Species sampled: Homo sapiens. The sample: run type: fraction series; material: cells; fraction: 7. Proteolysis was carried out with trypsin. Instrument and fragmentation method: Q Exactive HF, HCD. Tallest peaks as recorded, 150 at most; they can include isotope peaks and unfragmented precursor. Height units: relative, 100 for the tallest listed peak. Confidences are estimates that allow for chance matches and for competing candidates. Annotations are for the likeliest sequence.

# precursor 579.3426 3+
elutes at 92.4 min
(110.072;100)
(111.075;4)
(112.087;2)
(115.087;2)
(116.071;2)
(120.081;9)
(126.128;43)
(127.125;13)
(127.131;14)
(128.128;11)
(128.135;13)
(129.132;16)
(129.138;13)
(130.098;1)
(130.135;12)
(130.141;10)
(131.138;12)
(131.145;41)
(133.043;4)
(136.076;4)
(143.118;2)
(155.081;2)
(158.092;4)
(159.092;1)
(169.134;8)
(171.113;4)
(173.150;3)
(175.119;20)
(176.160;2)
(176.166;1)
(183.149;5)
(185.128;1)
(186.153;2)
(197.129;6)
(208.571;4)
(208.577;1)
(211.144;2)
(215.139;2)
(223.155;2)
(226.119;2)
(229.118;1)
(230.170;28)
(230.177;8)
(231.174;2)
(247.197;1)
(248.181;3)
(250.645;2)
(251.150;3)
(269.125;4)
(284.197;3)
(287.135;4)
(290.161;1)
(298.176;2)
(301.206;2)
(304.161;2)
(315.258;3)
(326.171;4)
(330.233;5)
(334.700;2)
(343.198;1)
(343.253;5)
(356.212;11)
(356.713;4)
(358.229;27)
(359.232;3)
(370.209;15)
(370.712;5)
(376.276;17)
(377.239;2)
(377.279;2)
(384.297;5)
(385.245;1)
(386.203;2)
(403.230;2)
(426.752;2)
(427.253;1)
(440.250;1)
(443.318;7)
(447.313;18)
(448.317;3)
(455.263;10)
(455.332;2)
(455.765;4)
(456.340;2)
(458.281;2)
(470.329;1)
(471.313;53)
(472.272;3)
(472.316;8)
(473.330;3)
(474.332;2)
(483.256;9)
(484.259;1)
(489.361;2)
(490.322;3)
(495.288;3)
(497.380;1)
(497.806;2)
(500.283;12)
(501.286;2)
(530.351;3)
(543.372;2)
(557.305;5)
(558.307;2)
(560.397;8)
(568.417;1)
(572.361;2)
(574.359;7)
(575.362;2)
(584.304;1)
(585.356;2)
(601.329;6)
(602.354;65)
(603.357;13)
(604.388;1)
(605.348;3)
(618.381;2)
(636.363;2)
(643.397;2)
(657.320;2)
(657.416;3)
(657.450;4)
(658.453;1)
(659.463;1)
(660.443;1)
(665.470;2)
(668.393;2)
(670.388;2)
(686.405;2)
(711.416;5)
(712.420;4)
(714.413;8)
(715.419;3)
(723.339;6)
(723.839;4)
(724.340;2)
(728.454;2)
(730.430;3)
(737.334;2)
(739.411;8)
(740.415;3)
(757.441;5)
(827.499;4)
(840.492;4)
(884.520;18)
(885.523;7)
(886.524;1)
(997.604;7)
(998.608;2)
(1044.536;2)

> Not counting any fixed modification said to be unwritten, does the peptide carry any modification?
Yes, this peptide carries a TMT 6/10/11-plex tag on the N-terminus.

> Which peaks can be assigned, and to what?
175.119 y1 | 304.161 y2 | 403.230 y3 | 500.283 y4 | 250.645 y4(2+) | 601.329 y5 | 714.413 y6 | 827.499 y7 | 884.520 y8 | 997.604 y9 | 358.229 b1 | 471.313 b2 | 602.354 b3 | 739.411 b4 | 370.209 b4(2+) | 426.752 b5(2+) | 455.263 b6(2+) | 158.092 y1-NH3 | 287.135 y2-NH3 | 386.203 y3-NH3 | 483.256 y4-NH3 | 584.304 y5-NH3 | 330.233 a1 | 443.318 a2 | 574.359 a3 | 711.416 a4 | 143.118 internal LG-CO | 169.134 internal PV-CO | 171.113 internal LG | 197.129 internal PV | 215.139 internal LT | 223.155 internal HL-CO | 229.118 internal VE | 251.150 internal HL | 284.197 internal LGL | 298.176 internal TPV | 326.171 internal PVE | 385.245 internal GLLT | 110.072 imm(H) | 112.087 imm(R-NH3) | 230.170 tag ion | 126.128 reporter ion | 127.125 reporter ion | 127.131 reporter ion | 128.128 reporter ion | 128.135 reporter ion | 129.132 reporter ion | 129.138 reporter ion | 130.135 reporter ion | 130.141 reporter ion | 131.138 reporter ion | 131.145 reporter ion | 111.075 imm(H)+i | 231.174 tag ion+i | 359.232 b1+i | 370.712 b4(2+)+i | 427.253 b5(2+)+i | 455.765 b6(2+)+i | 472.316 b2+i | 484.259 y4-NH3+i | 501.286 y4+i | 575.362 a3+i | 603.357 b3+i | 712.420 a4+i | 715.419 y6+i | 740.415 b4+i | 885.523 y8+i | 886.524 y8+2i | 998.608 y9+i

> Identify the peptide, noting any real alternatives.
(+229.16)-QLMHLGLLTPVER
Confidence: high, 99%

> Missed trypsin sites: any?
None were missed.

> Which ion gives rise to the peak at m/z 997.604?
It is y9 at m/z 997.604: the last 9 residues (LGLLTPVER), charge 1+.

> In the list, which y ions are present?
y1, y2, y3, y4, y5, y6, y7, y8 and y9.